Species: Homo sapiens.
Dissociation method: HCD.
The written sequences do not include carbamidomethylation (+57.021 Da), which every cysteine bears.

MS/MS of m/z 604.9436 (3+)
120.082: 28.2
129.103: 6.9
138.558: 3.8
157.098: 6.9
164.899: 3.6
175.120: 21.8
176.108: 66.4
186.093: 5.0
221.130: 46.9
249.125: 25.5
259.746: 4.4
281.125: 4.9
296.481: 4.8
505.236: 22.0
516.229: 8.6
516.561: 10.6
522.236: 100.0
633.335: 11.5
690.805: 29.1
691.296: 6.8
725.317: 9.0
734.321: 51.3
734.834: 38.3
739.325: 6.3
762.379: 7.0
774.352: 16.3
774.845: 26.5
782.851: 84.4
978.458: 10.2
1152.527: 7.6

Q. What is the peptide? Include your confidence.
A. FTPSNNSSSEEKNTDR, 0.99

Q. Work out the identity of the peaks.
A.
- y1, 175.120
- y4, 505.236
- y5, 633.335
- y6, 762.379
- y8, 978.458
- y10, 1152.527
- y12^2+, 690.805
- y13^2+, 734.321
- y14^2+, 782.851
- y14^3+, 522.236
- b2, 249.125
- y13-18^2+, 725.317
- a2, 221.130
- immonium F, 120.082